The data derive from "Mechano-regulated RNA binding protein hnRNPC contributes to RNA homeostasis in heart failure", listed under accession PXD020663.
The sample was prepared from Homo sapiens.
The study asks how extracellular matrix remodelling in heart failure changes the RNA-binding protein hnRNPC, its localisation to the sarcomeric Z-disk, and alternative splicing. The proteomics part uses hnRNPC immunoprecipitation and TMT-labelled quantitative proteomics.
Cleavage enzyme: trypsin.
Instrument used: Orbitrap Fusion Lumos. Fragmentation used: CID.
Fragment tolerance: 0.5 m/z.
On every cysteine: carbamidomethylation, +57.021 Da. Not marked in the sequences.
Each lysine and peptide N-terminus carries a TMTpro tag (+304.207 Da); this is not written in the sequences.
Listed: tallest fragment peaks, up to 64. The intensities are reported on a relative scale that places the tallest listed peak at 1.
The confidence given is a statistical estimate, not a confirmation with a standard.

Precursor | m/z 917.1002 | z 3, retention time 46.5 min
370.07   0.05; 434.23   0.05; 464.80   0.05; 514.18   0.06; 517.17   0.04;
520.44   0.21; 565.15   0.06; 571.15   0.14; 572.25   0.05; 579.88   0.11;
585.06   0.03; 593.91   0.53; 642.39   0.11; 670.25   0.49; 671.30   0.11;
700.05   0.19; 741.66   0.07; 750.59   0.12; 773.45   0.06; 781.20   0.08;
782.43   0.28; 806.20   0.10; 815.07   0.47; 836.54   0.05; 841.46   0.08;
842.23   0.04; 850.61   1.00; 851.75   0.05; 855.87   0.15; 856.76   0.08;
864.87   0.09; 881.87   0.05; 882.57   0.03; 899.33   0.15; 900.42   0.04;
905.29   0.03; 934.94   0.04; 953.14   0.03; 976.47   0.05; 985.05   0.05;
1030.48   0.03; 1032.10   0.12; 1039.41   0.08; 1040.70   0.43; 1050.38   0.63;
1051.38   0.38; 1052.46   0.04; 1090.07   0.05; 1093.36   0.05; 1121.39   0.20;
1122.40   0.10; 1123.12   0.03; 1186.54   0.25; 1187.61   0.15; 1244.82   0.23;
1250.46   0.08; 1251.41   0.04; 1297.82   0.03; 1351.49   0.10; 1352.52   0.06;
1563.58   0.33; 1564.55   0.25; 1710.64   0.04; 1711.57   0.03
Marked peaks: 565.15: y5, 781.20: y7 +SE, 1050.38: y10 +PAT, 1121.39: y11 +A, 1250.46: y12 +E, 1351.49: y13 +T, 1563.58: y15 +PD, 782.43: y15++, 1710.64: y16 +F, 855.87: y16++, 1040.70: y20++, 1090.07: y21++ +V, 434.23: b1 +E, 571.15: b2 +H, 670.25: b3 +V, 1039.41: b7, 520.44: b7++, 1186.54: b8 +F, 593.91: b8++, 700.05: b10++ +PD, 750.59: b11++ +T, 815.07: b12++ +E, 850.61: b13++ +A, 899.33: b14++ +P, 985.05: b16++ +AT, 1244.82: b21++, 841.46: b13-H2O++, 642.39: b9++ or a3, 806.20: b12-H2O++ or b12-NH3++, 572.25: b2 isotope, 671.30: b3 isotope, 1051.38: y10 isotope, 1122.40: y11 isotope, 1187.61: b8 isotope, 1251.41: y12 isotope, 1352.52: y13 isotope, 1564.55: y15 isotope, 1711.57: y16 isotope
Leading candidate: EHVPSGQFPDTEAPATSETSN(deam)SR
Confidence: fairly high
Elemental formula: C109[13C]7H178N30[15N]2O45 | Calculated monoisotopic mass: 2748.2799 Da | Precursor error: -0.4 ppm | Bonds covered: 13 of 22 | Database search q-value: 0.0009 | Observed mass: 2748.279 Da